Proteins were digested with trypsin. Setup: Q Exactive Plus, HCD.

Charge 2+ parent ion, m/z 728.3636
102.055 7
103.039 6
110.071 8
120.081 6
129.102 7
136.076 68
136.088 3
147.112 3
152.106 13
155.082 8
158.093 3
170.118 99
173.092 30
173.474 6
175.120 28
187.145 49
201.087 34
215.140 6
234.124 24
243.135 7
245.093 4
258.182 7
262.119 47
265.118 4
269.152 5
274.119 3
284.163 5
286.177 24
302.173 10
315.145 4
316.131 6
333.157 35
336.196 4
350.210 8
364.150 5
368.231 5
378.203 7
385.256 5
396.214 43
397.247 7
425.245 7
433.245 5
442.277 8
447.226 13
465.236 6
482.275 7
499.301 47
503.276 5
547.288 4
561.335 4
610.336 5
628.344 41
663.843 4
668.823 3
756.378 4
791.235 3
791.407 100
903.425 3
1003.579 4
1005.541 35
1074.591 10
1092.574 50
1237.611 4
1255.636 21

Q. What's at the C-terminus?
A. It is arginine (R).

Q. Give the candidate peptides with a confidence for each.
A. AEYSK[+86.0368]YEGGPLR (90%)

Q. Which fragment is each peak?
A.
ion	m/z
y1	175.120
y3	385.256
y4	442.277
y5	499.301
y6	628.344
y7	791.407
y8	1005.541
y8²⁺	503.276
y9	1092.574
y10	1255.636
b2	201.087
b3	364.150
y1-NH3	158.093
y3-NH3	368.231
y5-NH3	482.275
y6-H2O	610.336
a2	173.092
internal-GP	155.082
internal-SK[+86.0368]-H2O	284.163
internal-SK[+86.0368]	302.173
internal-K[+86.0368]Y-CO	350.210
internal-K[+86.0368]Y	378.203
internal-YSK[+86.0368]-H2O	447.226
internal-YSK[+86.0368]	465.236
imm(E)	102.055
imm(Y)	136.076

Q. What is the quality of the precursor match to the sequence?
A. Compared with the calculated m/z (728.3594), the error amounts to +5.8 ppm.

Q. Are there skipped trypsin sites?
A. None.